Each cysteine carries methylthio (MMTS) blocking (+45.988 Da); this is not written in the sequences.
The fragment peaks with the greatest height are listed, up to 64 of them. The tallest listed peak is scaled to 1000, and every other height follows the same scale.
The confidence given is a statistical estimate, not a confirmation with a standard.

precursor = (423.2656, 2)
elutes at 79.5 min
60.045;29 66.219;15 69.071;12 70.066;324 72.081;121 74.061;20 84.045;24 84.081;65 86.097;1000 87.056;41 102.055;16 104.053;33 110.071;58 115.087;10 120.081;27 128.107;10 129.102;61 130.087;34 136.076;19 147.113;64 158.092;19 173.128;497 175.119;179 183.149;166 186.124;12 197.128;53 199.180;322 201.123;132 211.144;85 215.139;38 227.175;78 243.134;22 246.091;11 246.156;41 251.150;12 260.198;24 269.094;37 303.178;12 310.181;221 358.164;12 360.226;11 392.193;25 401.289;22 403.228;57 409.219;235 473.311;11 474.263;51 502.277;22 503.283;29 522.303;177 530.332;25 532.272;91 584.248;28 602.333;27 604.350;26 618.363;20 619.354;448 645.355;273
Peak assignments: y1 = 175.12 | y2 = 246.16 | y3 = 409.22 | y4 = 522.30 | y5 = 619.35 | y5^2 = 310.18 | b2 = 227.18 | y1-17 = 158.09 | y3-17 = 392.19 | y5-17 = 602.33 | a2 = 199.18 | int. LP-28 = 183.15 | int. LP = 211.14 | immonium P = 70.07 | immonium L/I = 86.10 | immonium Y = 136.08
Interpretation: ILPLYAR
Conf.: 99%
Mods: none
Elemental formula: C41H68N10O9
Calculated monoisotopic mass: 844.5171 Da
Share of listed intensity explained: 61%
Observed mass: 844.517 Da
Order taken from the database: none

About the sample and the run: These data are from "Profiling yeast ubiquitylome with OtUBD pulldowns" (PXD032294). Sample: Saccharomyces cerevisiae. Conditions of this sample: material: whole cell lysate, affinity pulldown eluate; medium: YPD; time: mid-exponential phase. Protein digestion was performed with trypsin. Instrument of acquisition: Q Exactive.